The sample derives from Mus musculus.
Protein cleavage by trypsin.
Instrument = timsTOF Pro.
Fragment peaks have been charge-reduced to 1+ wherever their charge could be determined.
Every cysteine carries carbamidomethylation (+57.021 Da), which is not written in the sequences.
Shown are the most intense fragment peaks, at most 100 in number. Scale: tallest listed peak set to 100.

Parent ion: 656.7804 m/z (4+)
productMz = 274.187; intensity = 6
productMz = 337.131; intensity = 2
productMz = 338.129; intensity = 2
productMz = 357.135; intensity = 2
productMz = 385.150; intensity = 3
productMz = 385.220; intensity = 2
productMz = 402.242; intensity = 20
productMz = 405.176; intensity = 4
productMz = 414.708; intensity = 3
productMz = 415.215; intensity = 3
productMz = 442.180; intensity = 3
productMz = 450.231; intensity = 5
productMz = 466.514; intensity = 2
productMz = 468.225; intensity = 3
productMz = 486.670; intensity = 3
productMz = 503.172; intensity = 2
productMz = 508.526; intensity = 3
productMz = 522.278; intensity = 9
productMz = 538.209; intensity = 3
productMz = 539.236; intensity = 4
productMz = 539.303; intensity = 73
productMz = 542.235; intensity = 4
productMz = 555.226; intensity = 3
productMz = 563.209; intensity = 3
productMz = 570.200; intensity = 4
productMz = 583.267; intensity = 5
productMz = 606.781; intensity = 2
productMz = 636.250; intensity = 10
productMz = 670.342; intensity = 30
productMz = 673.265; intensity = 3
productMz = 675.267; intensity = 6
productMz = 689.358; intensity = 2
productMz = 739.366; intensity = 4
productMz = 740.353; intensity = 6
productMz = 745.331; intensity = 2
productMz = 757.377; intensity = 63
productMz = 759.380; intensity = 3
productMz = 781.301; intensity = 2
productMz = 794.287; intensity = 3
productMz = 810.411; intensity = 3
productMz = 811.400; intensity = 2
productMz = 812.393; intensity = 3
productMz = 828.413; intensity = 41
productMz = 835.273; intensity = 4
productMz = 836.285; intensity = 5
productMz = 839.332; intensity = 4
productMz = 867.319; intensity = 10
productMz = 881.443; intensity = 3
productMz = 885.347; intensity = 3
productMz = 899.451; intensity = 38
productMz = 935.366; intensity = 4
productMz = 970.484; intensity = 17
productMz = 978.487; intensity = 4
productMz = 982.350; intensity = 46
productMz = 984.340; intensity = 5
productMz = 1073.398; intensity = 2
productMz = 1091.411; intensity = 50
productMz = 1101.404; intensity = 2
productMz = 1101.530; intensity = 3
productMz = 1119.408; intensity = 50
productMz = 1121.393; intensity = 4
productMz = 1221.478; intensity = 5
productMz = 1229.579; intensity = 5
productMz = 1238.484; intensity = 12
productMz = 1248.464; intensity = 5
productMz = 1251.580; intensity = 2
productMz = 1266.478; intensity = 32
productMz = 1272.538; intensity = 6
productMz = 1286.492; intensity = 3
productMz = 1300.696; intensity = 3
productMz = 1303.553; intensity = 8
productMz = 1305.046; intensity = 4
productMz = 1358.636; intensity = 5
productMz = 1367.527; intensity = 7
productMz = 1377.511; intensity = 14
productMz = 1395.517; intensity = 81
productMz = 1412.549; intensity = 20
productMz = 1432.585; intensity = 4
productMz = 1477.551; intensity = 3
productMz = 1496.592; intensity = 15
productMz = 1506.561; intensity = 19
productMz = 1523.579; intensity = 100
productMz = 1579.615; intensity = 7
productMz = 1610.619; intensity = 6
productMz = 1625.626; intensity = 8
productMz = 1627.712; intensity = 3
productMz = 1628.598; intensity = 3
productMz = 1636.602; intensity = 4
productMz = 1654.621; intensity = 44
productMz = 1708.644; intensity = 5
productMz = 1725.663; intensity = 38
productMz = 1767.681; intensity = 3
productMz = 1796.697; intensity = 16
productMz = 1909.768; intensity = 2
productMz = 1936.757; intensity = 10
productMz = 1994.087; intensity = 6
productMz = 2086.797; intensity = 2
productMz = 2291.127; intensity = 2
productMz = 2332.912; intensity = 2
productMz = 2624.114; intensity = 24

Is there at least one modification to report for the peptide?
None to report.

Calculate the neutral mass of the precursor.
Result 2623.092 Da; calc: (m/z − 1.00728) × 4.

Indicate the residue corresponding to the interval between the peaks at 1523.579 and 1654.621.
Delta = 131.042; match: methionine (M) (residue mass 131.040).

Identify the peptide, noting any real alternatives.
FGCRDCADHFEQMAAASMHQVR
Match probability: 99%
Other candidates: none

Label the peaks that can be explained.
y2 at 274.187 | a3 at 337.131 | y3-NH3 at 385.220 | y3 at 402.242 | internal FEQ at 405.176 | y7(2+) at 414.708 | y8(2+) at 450.231 | b12(3+) at 508.526 | y4-NH3 at 522.278 | y4 at 539.303 | internal HFEQ at 542.235 | y11-NH3(2+) at 606.781 | b5 at 636.250 | y5 at 670.342 | y6-H2O at 739.366 | y6-NH3 at 740.353 | y6 at 757.377 | y7-H2O at 810.411 | y7-NH3 at 811.400 | y7 at 828.413 | a7 at 839.332 | b7 at 867.319 | y8-H2O at 881.443 | y8 at 899.451 | y9 at 970.484 | b8 at 982.350 | a9 at 1091.411 | b9-H2O at 1101.404 | y10 at 1101.530 | b9 at 1119.408 | y11 at 1229.579 | a10 at 1238.484 | b10-H2O at 1248.464 | b10 at 1266.478 | y12 at 1358.636 | a11 at 1367.527 | b11-H2O at 1377.511 | b11 at 1395.517 | b12-NH3 at 1506.561 | b12 at 1523.579 | b13-H2O at 1636.602 | b13 at 1654.621 | b14-NH3 at 1708.644 | b14 at 1725.663 | b15 at 1796.697 | b17-H2O at 1936.757 | b20-H2O at 2332.912 | precursor at 2624.114

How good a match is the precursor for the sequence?
A theoretical m/z of 656.7807 puts the error at -0.5 ppm.

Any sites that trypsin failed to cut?
1 altogether: after R4.

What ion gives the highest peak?
It is b12 at m/z 1523.579: the first 12 residues (FGCRDCADHFEQ), charge 1+.

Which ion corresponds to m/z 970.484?
m/z 970.484 = y9; the last 9 residues (AAASMHQVR), charge 1+.